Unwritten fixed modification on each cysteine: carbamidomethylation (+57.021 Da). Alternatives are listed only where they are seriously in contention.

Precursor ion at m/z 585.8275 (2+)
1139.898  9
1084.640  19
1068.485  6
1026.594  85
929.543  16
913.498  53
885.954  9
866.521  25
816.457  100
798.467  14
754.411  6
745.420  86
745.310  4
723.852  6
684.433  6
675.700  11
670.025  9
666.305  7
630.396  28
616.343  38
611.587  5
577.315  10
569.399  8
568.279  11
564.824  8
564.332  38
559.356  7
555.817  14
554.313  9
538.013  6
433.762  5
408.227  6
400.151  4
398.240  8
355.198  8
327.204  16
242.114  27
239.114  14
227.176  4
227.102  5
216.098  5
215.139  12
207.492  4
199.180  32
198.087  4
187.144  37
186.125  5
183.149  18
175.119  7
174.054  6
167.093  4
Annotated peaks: 175.119 (y1), 559.356 (y5), 630.396 (y6), 745.420 (y7), 816.457 (y8), 929.543 (y9), 1026.594 (y10), 242.114 (b3), 355.198 (b4), 408.227 (b5-H2O), 327.204 (a4), 577.315 (prec-NH3^2)
Rank 1: SGPLADATAVLR
Confidence: 0.99
Could also be: none
Modified residues: none; Molecular formula: C50H87N15O17; Theoretical neutral mass: 1169.6404 Da; Error: +0.0 ppm; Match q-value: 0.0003

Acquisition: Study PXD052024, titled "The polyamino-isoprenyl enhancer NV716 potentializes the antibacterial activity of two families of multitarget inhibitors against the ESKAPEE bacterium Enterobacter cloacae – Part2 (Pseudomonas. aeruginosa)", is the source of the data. Organism: Pseudomonas aeruginosa BWHPSA046. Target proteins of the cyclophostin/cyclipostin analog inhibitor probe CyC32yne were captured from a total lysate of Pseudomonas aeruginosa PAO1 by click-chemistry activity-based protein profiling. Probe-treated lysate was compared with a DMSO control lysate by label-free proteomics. Recorded for this sample: strain: PAO1; material: total cell lysate; extract: streptavidin enrichment of desthiobiotin-clicked proteins. The peptides result from digestion with trypsin. Spectra were acquired on Q Exactive Plus. Multiply charged fragments may be listed at their singly charged m/z, since the data were charge-deconvoluted.